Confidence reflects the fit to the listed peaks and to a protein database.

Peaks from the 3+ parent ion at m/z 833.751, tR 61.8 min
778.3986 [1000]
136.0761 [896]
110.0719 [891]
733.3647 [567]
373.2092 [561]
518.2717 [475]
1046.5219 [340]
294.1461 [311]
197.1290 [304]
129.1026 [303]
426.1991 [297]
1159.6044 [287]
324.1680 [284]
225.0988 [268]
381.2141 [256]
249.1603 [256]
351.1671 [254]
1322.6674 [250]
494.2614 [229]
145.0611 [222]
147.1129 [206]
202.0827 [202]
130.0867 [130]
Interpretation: (pyro)-QLSGGQNSVSHVYLDVVSQHFSK
Confidence: highly likely
Mods: cyclisation to pyroglutamate on the N-terminus; Monoisotopic mass: 2498.2190 Da; Species: Equus caballus; Order not fixed by the main ion series: Q1-G5, Q6-V12, D15-V17, S18-Q19, F21-S22
Marked peaks:
778.3986 [1000] <?>
136.0761 [896] <imm Y>
110.0719 [891] <imm H>
733.3647 [567] <y6>
373.2092 [561] <?>
518.2717 [475] <y4>
1046.5219 [340] <y9>
294.1461 [311] <b3-H2O>
197.1290 [304] <a2>
129.1026 [303] <y1-H2O>
426.1991 [297] <b5>
1159.6044 [287] <y10>
324.1680 [284] <internal VSH>
225.0988 [268] <internal SH>
381.2141 [256] <y3>
249.1603 [256] <?>
351.1671 [254] <b4-H2O>
1322.6674 [250] <y11>
494.2614 [229] <?>
145.0611 [222] <internal SG>
147.1129 [206] <y1>
202.0827 [202] <internal NS>
130.0867 [130] <y1-NH3>

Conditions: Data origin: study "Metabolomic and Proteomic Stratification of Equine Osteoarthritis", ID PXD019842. The sample was prepared from Equus caballus. Sample details: material: synovial fluid; extract: ProteoMiner depleted. The peptides result from digestion with trypsin. Tandem mass spectra were obtained on Q Exactive.